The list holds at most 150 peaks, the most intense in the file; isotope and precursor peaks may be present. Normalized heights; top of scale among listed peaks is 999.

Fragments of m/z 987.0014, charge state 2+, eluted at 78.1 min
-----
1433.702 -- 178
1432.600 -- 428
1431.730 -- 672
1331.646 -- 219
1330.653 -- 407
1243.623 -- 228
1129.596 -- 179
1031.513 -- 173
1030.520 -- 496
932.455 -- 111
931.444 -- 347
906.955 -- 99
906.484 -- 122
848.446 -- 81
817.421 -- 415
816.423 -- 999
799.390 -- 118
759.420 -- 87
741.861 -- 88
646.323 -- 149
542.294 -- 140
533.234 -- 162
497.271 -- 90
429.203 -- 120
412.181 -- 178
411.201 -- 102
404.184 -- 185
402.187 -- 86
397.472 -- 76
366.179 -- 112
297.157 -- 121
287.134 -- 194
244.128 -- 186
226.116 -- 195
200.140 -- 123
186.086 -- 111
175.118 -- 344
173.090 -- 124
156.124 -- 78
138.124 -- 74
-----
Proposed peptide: AATANITSNVVDGLLENDR
Confidence: secure, 99%
Alternatives: -
Mods: none; Elemental formula: C81H137N25O32; Calculated mass: 1971.9861 Da; Mass error: +1.1 ppm; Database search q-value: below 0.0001; Protein match: Oligopeptide-binding protein AliA (aliA, P35592); Protein's organism: Streptococcus pneumoniae; Residues the ladder does not order: A1-T3, A4-N5, G13-L14, N17-D18
Peak assignments: y7 at 816.42 | y13 at 1431.73 | y9 at 1030.52 | y7 isotope at 817.42 | y12 at 1330.65 | y8 at 931.44 | y1 at 175.12 | y11 at 1243.62 | y12 isotope at 1331.65 | b3-H2O at 226.12 | internal TAN at 287.13 | b3 at 244.13 | y3 at 404.18 | y10 at 1129.60 | b5-NH3 at 412.18 | y4 at 533.23 | y5 at 646.32 | b6 at 542.29 | internal AT at 173.09 | b4-H2O at 297.16 | b5 at 429.20 | y7-NH3 at 799.39 | y8 isotope at 932.46 | internal AN at 186.09 | b5-H2O at 411.20 | y17-H2O++ at 906.96

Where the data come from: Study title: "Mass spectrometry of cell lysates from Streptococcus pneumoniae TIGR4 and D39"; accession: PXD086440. The study covers Streptococcus pneumoniae TIGR4 and Streptococcus pneumoniae D39. Filtered lysates separated on Superdex 75 SEC; fractions 4-5 concentrated (10 kDa cutoff), run on 12% SDS-PAGE, Coomassie-stained bands excised and trypsin-digested; LC-MS/MS on Q Exactive HF. Experimental condition: strain: TIGR4; genotype: wild type; material: cell lysate; extract: size-exclusion fractions 4-5, >10 kDa, SDS-PAGE band. Enzyme used for proteolysis: trypsin. Run on Q Exactive HF.